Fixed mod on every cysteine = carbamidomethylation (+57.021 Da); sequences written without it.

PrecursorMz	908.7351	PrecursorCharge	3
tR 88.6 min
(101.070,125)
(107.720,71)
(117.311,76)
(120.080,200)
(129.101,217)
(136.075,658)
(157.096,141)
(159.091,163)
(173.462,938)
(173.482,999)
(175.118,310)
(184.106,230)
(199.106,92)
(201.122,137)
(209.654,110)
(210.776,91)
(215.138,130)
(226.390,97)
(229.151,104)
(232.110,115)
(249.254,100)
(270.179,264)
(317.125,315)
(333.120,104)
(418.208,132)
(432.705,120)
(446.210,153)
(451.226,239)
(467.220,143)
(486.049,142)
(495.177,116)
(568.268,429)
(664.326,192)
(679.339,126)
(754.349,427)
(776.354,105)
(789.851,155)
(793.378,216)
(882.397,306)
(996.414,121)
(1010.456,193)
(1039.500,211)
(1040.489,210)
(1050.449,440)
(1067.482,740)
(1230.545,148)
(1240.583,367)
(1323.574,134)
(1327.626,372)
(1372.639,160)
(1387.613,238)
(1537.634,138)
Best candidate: WDDKYLNDLEDSYGQQWTYER
Est. probability: 90%
Competing matches: none found
Formula: C122H166N30O42; Backbone bonds with an ion: 9 of 20; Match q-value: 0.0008; Precursor neutral mass: 2723.183 Da
Fragment assignments: 101.07 (Imm-Q) | 136.08 (Imm-Y) | 159.09 (Imm-W) | 175.12 (y1) | 432.71 (y6-H2O++) | 467.22 (y3) | 568.27 (y4) | 754.35 (y5) | 882.40 (y6) | 1010.46 (y7) | 1050.45 (b8) | 1067.48 (y8) | 1230.55 (y9)

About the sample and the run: Sampled organism(s): Labeo rohita. Sample details: material: intestine tissue; treatment: vehicle (PBS injection); time: 48 hours post infection. The peptides result from digestion with trypsin. Acquisition details: instrument Orbitrap Fusion, fragmentation HCD.